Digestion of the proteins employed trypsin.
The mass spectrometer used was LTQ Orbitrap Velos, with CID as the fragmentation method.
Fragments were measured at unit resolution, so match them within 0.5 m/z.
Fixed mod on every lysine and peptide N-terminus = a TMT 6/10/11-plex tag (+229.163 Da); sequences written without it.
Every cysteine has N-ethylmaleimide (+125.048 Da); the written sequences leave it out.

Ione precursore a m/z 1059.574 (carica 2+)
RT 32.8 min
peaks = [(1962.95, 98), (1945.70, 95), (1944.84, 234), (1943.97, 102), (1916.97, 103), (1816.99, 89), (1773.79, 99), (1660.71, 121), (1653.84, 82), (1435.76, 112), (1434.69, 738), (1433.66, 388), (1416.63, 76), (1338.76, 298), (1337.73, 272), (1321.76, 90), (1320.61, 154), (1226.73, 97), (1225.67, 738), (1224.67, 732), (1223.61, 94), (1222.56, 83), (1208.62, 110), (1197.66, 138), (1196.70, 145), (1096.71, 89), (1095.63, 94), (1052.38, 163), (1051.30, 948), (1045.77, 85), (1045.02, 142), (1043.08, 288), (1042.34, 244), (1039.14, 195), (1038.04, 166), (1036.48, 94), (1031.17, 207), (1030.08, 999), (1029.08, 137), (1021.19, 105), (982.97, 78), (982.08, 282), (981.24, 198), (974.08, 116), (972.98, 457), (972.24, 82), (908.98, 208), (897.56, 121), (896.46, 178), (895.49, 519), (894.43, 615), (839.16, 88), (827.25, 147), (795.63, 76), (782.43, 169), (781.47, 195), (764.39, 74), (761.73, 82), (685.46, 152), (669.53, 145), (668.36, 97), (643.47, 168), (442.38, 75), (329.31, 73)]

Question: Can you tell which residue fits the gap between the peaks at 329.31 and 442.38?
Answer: Difference 113.07, in line with leucine or isoleucine (L/I) (residue mass 113.08).

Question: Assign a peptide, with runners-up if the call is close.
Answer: VLSRPNAQELPSMYQR
Posterior probability: 99%

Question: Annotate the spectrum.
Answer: {"b1": 329.31, "b2": 442.38, "b4-NH3": 668.36, "b10^2": 669.53, "b4": 685.46, "y6": 781.47, "b5": 782.43, "y13^2": 795.63, "y14^2": 839.16, "y7": 894.43, "b15^2": 972.98, "b8": 1095.63, "a9": 1196.70, "y10": 1222.56, "b9": 1224.67, "b10": 1337.73, "y12-NH3": 1416.63, "y12": 1433.66, "b11": 1434.69, "b11 isotope": 1435.76, "b15": 1943.97}

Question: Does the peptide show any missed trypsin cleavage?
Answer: Zero.